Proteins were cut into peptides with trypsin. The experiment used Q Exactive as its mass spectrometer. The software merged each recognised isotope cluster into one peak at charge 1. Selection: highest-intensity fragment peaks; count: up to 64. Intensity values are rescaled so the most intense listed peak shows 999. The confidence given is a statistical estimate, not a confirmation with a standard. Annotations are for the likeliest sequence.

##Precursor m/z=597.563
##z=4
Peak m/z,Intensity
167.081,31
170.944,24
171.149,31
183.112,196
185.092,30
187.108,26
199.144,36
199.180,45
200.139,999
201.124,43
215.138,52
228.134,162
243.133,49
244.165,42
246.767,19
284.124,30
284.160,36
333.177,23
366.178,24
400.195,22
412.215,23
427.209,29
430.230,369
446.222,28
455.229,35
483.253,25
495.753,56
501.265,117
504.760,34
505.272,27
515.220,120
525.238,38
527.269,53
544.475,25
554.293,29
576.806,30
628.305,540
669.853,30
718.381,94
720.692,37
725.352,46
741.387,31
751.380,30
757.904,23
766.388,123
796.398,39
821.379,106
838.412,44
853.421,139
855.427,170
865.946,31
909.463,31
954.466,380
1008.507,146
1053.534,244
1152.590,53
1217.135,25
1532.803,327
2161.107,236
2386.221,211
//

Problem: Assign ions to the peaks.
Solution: {"y3": 333.177, "y4": 430.230, "y5": 501.265, "y7": 766.388, "y8": 853.421, "y8++": 427.209, "y9": 954.466, "y10": 1053.534, "y10++": 527.269, "y11": 1152.590, "y11++": 576.806, "y13++": 669.853, "y14++": 718.381, "y15": 1532.803, "b2": 228.134, "b7": 855.427, "y4-H2O": 412.215, "y5-H2O": 483.253, "y15-H2O++": 757.904, "b7-NH3": 838.412, "a2": 200.139, "internal PS-H2O": 167.081, "internal VV-CO": 171.149, "internal VT-H2O": 183.112, "internal PS": 185.092, "internal SV": 187.108, "internal VV": 199.144, "internal VT": 201.124, "internal PGE": 284.124, "internal PSV": 284.160, "internal DRQ": 400.195, "internal DRQD": 515.220}

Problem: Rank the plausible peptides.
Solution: NILDRQDPPSVVVTSHQAPGEK (confidence 99%)